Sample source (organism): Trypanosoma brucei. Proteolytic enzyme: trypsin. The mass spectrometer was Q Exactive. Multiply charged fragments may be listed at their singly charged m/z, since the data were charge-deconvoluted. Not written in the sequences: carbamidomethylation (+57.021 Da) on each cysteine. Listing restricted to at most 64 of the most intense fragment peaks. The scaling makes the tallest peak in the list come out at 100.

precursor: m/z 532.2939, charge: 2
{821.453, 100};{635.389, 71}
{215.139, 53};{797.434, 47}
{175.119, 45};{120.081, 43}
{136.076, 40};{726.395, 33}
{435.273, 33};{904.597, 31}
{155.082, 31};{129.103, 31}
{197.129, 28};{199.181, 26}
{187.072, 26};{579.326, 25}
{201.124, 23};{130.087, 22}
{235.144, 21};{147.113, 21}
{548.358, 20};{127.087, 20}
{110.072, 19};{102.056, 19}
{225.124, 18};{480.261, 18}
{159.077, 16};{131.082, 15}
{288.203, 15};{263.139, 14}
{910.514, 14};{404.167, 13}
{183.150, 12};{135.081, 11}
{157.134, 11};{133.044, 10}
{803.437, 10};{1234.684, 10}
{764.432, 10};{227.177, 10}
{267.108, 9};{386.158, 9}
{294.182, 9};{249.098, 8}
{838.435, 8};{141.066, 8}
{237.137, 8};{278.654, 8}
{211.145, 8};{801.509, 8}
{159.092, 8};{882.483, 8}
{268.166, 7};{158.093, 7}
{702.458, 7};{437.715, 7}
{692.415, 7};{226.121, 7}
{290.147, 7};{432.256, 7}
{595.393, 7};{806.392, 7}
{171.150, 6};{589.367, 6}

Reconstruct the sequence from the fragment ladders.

From precursor m/z 532.2939 and charge 2+, the neutral mass comes to 1062.573 Da.

y series (read from the C-terminus; start 19.018, water plus a proton):
y1 175.119: +156.101 = R
y2 288.203: +113.084 = L/I
y3 435.273: +147.070 = F
y4 548.358: +113.085 = L/I
y5 635.389: +87.031 = S
y6 764.432: +129.043 = E
y7 821.453: +57.021 = G
Interval from the last y ion to the full peptide (MH+): 242.13 = possibly E + L/I, or K + N

Combined: [242.13]GESLFLR. These steps give only the mass of each gap. Leu and Ile weigh the same, so both are written L.

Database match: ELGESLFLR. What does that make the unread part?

242.13 = EL (calculated 242.127)
Calculated mass 1062.571 Da; observed 1062.573 Da.

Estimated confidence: 0.99
Matched peaks:
y7: 821.453
y5: 635.389
a2: 215.139
y1: 175.119
F immonium: 120.081
y3: 435.273
y4: 548.358
a1: 102.056
b2-H2O: 225.124
y2: 288.203
y7-H2O: 803.437
y6: 764.432
y1-NH3: 158.093